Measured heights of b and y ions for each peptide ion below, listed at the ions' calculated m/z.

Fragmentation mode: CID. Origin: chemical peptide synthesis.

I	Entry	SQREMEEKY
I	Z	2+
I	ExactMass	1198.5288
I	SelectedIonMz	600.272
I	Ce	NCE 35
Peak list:
(1112.504, 3) y8;(1018.462, 120) b8;(984.445, 21) y7;(890.367, 1000) b7;(828.344, 20) y6;(761.325, 655) b6;(699.302, 34) y5;(632.282, 165) b5;
(568.261, 91) y4;(556.756, 15) y8++;(509.735, 609) b8++;(501.242, 202) b4;(492.726, 30) y7++;(445.687, 18) b7++;(439.219, 183) y3;(381.166, 10) b6++;
(372.199, 56) b3;(310.176, 97) y2;(251.124, 8) b4++;(216.098, 19) b2;(182.081, 31) y1

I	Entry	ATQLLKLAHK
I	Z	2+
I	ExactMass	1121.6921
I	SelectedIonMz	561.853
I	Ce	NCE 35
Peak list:
(1051.662, 4) y9;(976.594, 899) b9;(950.615, 161) y8;(839.535, 640) b8;(822.556, 725) y7;(768.498, 365) b7;(709.472, 1000) y6;(655.414, 72) b6;
(596.388, 979) y5;(527.319, 684) b5;(526.335, 417) y9++;(488.801, 794) b9++;(475.811, 705) y8++;(468.293, 919) y4;(420.271, 18) b8++;(414.235, 578) b4;
(411.782, 108) y7++;(355.240, 320) y6++;(355.209, 320) y3;(328.211, 10) b6++;(301.151, 370) b3;(284.172, 251) y2;(173.092, 48) b2

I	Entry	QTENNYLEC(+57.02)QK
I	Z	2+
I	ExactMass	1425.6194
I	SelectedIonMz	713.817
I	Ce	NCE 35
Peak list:
(1298.568, 16) y10;(1280.521, 40) b10;(1197.521, 174) y9;(1152.463, 27) b9;(1068.478, 175) y8;(992.432, 71) b8;(954.435, 246) y7;(863.389, 56) b7;
(840.392, 461) y6;(750.305, 29) b6;(677.329, 1000) y5;(649.788, 192) y10++;(599.264, 102) y9++;(587.242, 35) b5;(564.245, 933) y4;(534.743, 47) y8++;
(477.721, 10) y7++;(473.199, 46) b4;(435.202, 614) y3;(359.156, 23) b3;(339.168, 12) y5++;(275.171, 48) y2;(230.114, 36) b2

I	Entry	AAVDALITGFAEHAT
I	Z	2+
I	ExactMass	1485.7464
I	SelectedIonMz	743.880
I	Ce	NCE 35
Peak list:
(1415.717, 1) y14;(1367.695, 12) b14;(1344.679, 6) y13;(1296.658, 63) b13;(1245.611, 66) y12;(1159.599, 155) b12;(1130.584, 55) y11;(1059.547, 188) y10;
(1030.557, 177) b11;(959.520, 400) b10;(946.463, 583) y9;(833.379, 1000) y8;(812.451, 170) b9;(755.430, 377) b8;(732.331, 499) y7;(708.362, 15) y14++;
(684.351, 363) b14++;(675.310, 374) y6;(672.843, 55) y13++;(654.382, 558) b7;(648.833, 779) b13++;(541.298, 364) b6;(530.277, 6) y10++;(528.241, 396) y5;
(457.204, 108) y4;(428.214, 74) b5;(417.193, 1) y8++;(357.177, 43) b4;(328.162, 104) y3;(242.150, 10) b3

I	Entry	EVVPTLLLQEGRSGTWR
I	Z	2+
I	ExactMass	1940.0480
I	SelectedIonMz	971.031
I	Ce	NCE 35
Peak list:
(1812.013, 1) y16;(1766.944, 49) b16;(1613.876, 14) y14;(1580.864, 16) b15;(1516.823, 5) y13;(1479.817, 12) b14;(1422.795, 15) b13;(1415.775, 5) y12;
(1335.763, 39) b12;(1302.691, 16) y11;(1189.607, 21) y10;(1179.662, 10) b11;(1122.641, 21) b10;(1076.523, 16) y9;(993.598, 5) b9;(948.465, 1000) y8;
(906.510, 227) y16++;(883.975, 18) b16++;(865.539, 25) b8;(856.976, 65) y15++;(819.422, 96) y7;(807.442, 142) y14++;(790.936, 36) b15++;(762.401, 7) y6;
(752.455, 15) b7;(740.412, 13) b14++;(708.391, 36) y12++;(668.385, 11) b12++;(651.849, 11) y11++;(639.371, 14) b6;(606.299, 41) y5;(595.307, 19) y10++;
(526.287, 12) b5;(519.267, 21) y4;(462.246, 8) y3;(425.239, 17) b4;(361.198, 9) y2;(328.187, 5) b3

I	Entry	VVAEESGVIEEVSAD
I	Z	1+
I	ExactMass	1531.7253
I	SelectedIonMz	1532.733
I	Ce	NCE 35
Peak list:
(1399.695, 580) b14;(1334.596, 39) y13;(1328.658, 197) b13;(1263.559, 34) y12;(1241.626, 1000) b12;(1142.558, 578) b11;(1134.516, 39) y11;(1013.515, 154) b10;
(1005.474, 34) y10;(918.441, 19) y9;(884.472, 236) b9;(771.388, 162) b8;(762.352, 26) y7;(672.320, 37) b7;(615.298, 29) b6;(528.266, 16) b5;
(520.225, 3) y5

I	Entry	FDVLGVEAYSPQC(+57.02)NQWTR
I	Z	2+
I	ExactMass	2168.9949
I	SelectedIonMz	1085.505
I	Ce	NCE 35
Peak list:
(1995.891, 25) b17;(1894.843, 32) b16;(1808.839, 2) y15;(1708.764, 44) b15;(1695.754, 87) y14;(1638.733, 26) y13;(1580.705, 22) b14;(1539.665, 297) y12;
(1466.662, 12) b13;(1410.622, 293) y11;(1339.585, 466) y10;(1306.631, 34) b12;(1178.573, 27) b11;(1176.521, 1000) y9;(1089.489, 53) y8;(1011.971, 18) y17++;
(994.488, 317) b9;(992.437, 70) y7;(954.457, 69) y16++;(904.923, 74) y15++;(864.378, 81) y6;(848.381, 50) y14++;(831.425, 157) b8;(819.870, 26) y13++;
(770.336, 22) y12++;(760.388, 86) b7;(705.815, 23) y11++;(704.347, 43) y5;(670.296, 4) y10++;(631.345, 56) b6;(590.305, 31) y4;(588.764, 7) y9++;
(532.277, 19) b5;(475.255, 18) b4;(462.246, 50) y3;(362.171, 14) b3

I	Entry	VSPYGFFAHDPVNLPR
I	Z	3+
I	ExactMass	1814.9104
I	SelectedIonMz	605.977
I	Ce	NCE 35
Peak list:
(1532.765, 1) y13;(1317.626, 1) b12;(1218.558, 1) b11;(1165.611, 1) y10;(1121.505, 3) b10;(1018.543, 1) y9;(1006.478, 1) b9;(947.506, 1) y8;
(869.419, 4) b8;(858.928, 57) y15++;(821.407, 5) b15++;(815.412, 1000) y14++;(810.447, 5) y7;(798.382, 3) b7;(772.880, 3) b14++;(766.886, 44) y13++;
(716.338, 7) b13++;(695.420, 32) y6;(685.354, 42) y12++;(659.317, 19) b12++;(656.844, 15) y11++;(651.314, 9) b6;(609.783, 1) b11++;(583.309, 22) y10++;
(561.256, 9) b10++;(509.775, 4) y9++;(504.245, 6) b5;(499.299, 19) y4;(474.257, 6) y8++;(447.224, 7) b4;(405.727, 3) y7++;(385.256, 3) y3;
(348.214, 10) y6++;(284.160, 1) b3;(272.172, 2) y2;(187.108, 33) b2;(175.119, 1) y1

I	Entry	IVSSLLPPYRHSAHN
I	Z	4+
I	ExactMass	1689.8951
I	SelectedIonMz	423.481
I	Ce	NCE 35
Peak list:
(807.497, 1) b8;(789.413, 1) y14++;(711.399, 1) b13++;(710.445, 4) b7;(696.363, 10) y12++;(652.847, 86) y11++;(632.364, 11) b11++;(613.392, 90) b6;
(596.305, 135) y10++;(565.248, 4) y5;(563.835, 9) b10++;(539.763, 766) y9++;(526.611, 49) y14+++;(520.288, 45) b14+++;(500.308, 240) b5;(493.588, 16) y13+++;
(491.236, 316) y8++;(474.602, 32) b13+++;(464.577, 49) y12+++;(442.710, 11) y7++;(435.567, 17) y11+++;(428.189, 4) y4;(397.872, 47) y10+++;(387.224, 63) b4;
(360.177, 1000) y9+++;(341.157, 32) y3;(327.827, 21) y8+++;(300.192, 11) b3;(295.476, 20) y7+++;(283.128, 5) y5++;(270.120, 33) y2;(241.121, 11) y6+++;
(213.160, 149) b2;(189.087, 15) y5+++;(171.082, 12) y3++;(133.061, 6) y1

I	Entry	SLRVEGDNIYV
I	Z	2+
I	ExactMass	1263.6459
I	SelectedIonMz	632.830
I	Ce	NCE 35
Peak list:
(1177.621, 1) y10;(1147.574, 33) b10;(1064.537, 8) y9;(984.511, 857) b9;(908.436, 14) y8;(871.427, 56) b8;(809.368, 20) y7;(757.384, 45) b7;
(680.325, 21) y6;(642.357, 10) b6;(589.314, 2) y10++;(585.336, 61) b5;(574.291, 1000) b10++;(508.277, 28) y4;(492.759, 258) b9++;(456.293, 38) b4;
(436.217, 13) b8++;(394.234, 9) y3;(379.196, 1) b7++;(357.224, 27) b3;(293.171, 1) b5++;(281.150, 363) y2;(201.123, 5) b2

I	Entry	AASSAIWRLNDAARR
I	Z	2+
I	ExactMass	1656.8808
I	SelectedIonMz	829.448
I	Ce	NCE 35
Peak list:
(1483.776, 502) b14;(1327.675, 28) b13;(1270.713, 1) y10;(1256.638, 14) b12;(1185.601, 594) b11;(1157.629, 1) y9;(1070.574, 109) b10;(971.549, 1) y8;
(956.531, 18) b9;(843.447, 23) b8;(815.448, 7) y7;(793.929, 13) y14++;(758.411, 24) y13++;(742.392, 1000) b14++;(714.895, 16) y12++;(702.364, 5) y6;
(687.346, 16) b7;(671.379, 10) y11++;(664.341, 20) b13++;(628.823, 3) b12++;(593.304, 8) b11++;(588.321, 31) y5;(501.267, 5) b6;(486.278, 10) y8++;
(473.294, 179) y4;(422.227, 2) b8++;(402.257, 3) y3;(388.183, 7) b5;(331.220, 2) y2;(317.146, 45) b4